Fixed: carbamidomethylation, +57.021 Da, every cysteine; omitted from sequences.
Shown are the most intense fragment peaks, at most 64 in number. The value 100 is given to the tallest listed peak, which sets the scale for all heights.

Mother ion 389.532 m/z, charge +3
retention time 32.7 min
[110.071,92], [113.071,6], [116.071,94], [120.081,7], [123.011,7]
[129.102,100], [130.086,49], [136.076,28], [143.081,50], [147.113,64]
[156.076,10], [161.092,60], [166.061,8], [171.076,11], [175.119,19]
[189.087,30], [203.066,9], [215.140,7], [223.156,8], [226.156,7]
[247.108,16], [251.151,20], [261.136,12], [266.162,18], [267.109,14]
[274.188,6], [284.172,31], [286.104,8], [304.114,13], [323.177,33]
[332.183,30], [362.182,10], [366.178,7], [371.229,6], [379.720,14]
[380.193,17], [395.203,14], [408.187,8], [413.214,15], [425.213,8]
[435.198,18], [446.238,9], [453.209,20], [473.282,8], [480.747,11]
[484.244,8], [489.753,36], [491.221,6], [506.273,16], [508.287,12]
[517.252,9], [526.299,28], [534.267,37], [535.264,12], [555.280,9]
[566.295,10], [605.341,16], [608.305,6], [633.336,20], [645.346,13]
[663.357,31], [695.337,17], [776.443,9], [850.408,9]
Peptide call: STSDIHIEHK 99%
Modified residues: none; Chemical formula: C49H79N15O18; Explained intensity: 63%; Neutral mass: 1165.574 Da; Peptide ends: one end was not made by the enzyme; Order not fixed by the main ion series: S1-T2
What each peak is:
147.113 → y1+
284.172 → y2+
413.214 → y3+
526.299 → y4+
663.357 → y5+
332.183 → y5++
776.443 → y6+
446.238 → y7++
489.753 → y8++
189.087 → b2+
129.102 → y1-H2O+
130.086 → y1-NH3+
266.162 → y2-H2O+
395.203 → y3-H2O+
508.287 → y4-H2O+
645.346 → y5-H2O+
323.177 → y5-H2O++
379.720 → y6-H2O++
480.747 → y8-H2O++
171.076 → b2-H2O+
161.092 → a2+
203.066 → internal SD
223.156 → internal IH-CO
251.151 → internal IH
267.109 → internal EH
286.104 → internal TSD-H2O
304.114 → internal TSD
362.182 → internal HIE-H2O
366.178 → internal DIH
380.193 → internal HIE
453.209 → internal SDIH
517.252 → internal HIEH
110.071 → Imm-H

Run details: Proteins were subjected to digestion with trypsin. Instrument: Orbitrap Exploris 480; fragmentation: HCD.